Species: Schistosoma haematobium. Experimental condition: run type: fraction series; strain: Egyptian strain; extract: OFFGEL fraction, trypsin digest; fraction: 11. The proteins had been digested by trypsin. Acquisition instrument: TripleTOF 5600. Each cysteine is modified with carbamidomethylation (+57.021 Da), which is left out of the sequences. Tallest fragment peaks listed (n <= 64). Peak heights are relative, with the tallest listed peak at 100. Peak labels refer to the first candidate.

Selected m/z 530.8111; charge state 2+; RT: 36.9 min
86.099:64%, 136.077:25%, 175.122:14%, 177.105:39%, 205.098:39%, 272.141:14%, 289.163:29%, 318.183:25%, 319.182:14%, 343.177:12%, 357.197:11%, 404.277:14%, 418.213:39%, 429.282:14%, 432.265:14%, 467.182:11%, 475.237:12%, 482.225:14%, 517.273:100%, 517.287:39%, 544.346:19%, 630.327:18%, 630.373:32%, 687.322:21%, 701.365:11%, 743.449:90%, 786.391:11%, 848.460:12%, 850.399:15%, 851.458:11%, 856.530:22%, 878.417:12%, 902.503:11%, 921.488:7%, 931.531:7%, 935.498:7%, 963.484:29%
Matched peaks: y1 +R = 175.122 | y3 +GG = 289.163 | y4 +E = 418.213 | y5 +V = 517.273 | y7 +LL = 743.449 | y8 +L = 856.530 | b2 +GF = 205.098 | b3 +L = 318.183 | b5 +LL = 544.346 | y3-NH3 = 272.141 | a2 = 177.105 | Imm-L/I = 86.099
Proposed peptide: GFLLLVEGGR
Assignment confidence: 99%
Alternative assignments: none in contention
Explained intensity: 56%
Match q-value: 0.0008
Observed mass: 1059.608 Da